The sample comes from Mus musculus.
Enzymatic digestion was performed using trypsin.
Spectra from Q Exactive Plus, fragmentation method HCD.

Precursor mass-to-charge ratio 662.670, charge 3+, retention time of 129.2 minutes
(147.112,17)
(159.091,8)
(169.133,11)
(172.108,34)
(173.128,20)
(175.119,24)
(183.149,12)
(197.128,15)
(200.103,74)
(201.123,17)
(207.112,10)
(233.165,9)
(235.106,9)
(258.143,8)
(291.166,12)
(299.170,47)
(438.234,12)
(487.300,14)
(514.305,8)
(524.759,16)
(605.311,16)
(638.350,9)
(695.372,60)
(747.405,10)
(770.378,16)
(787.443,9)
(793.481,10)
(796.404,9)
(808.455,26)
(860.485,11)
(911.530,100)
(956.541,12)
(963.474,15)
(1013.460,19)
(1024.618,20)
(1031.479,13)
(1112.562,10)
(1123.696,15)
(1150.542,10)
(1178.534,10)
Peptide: SQRPVSN(deam)SSSFLGSLFGSK (0.65); else SQ(deam)RPVSNSSSFLGSLFGSK (0.20)
The site of the modification is ambiguous.
Protein match: IQ motif and SEC7 domain-containing protein 2 (Iqsec2, Q5DU25)
Species: Mus musculus
Ion assignments (best match):
(147.112,17) y1
(159.091,8) ?
(169.133,11) ?
(172.108,34) ?
(173.128,20) ?
(175.119,24) ?
(183.149,12) ?
(197.128,15) ?
(200.103,74) ?
(201.123,17) ?
(207.112,10) ?
(233.165,9) ?
(235.106,9) ?
(258.143,8) LGS internal
(291.166,12) y3
(299.170,47) ?
(438.234,12) y4
(487.300,14) ?
(514.305,8) ?
(524.759,16) ?
(605.311,16) ?
(638.350,9) y6
(695.372,60) y7
(747.405,10) ?
(770.378,16) b7
(787.443,9) ?
(793.481,10) ?
(796.404,9) ?
(808.455,26) y8
(860.485,11) ?
(911.530,100) ?
(956.541,12) ?
(963.474,15) ?
(1013.460,19) b10-18
(1024.618,20) ?
(1031.479,13) b10
(1112.562,10) y11-17
(1123.696,15) ?
(1150.542,10) a11
(1178.534,10) b11